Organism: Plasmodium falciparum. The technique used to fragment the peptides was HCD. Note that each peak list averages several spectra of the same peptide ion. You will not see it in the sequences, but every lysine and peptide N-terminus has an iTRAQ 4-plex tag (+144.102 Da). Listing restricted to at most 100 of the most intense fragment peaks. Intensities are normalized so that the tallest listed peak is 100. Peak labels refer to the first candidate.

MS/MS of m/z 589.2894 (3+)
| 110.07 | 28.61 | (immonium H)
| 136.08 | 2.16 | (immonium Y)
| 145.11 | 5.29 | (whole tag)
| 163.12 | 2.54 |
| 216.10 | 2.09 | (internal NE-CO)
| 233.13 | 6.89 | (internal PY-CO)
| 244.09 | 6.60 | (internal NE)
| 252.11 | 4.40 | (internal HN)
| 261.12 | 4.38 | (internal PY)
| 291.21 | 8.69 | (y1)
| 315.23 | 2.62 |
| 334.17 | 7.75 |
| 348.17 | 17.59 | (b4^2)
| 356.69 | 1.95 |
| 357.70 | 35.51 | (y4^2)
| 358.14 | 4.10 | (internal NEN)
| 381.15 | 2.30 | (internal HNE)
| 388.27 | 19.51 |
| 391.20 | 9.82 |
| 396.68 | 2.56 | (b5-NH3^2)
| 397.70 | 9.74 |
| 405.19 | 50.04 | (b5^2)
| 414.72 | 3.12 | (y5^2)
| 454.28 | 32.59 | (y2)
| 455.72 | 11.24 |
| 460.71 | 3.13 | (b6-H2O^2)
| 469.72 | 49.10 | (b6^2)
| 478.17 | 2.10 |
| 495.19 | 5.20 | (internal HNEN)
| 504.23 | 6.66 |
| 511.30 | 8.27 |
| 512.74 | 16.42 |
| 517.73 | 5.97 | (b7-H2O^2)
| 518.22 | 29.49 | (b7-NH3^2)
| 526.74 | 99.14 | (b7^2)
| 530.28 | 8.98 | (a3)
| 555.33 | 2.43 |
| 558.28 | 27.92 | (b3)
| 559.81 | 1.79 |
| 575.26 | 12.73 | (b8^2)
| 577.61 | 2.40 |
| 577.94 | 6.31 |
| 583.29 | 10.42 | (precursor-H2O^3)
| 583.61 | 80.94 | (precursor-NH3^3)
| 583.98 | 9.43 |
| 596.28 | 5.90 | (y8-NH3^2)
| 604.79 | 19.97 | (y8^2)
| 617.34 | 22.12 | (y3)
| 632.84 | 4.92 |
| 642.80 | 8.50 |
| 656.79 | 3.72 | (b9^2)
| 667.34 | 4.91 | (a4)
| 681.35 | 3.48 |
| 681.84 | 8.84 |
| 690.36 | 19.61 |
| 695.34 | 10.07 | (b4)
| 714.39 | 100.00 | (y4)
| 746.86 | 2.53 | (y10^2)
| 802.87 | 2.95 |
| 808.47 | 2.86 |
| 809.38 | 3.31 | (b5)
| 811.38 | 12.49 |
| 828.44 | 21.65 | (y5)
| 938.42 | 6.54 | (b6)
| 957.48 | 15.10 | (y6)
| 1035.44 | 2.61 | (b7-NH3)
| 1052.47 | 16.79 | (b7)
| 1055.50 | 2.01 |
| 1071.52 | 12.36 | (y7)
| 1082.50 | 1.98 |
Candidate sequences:
  EFHHNENPYYK, 0.99
Mods: only the fixed ones | Molecular formula: C76[13C]6H112N20[15N]2O22 | Calculated monoisotopic mass: 1764.8464 Da | Share of listed intensity explained: 81% | Stretches of unproven order: F2-H3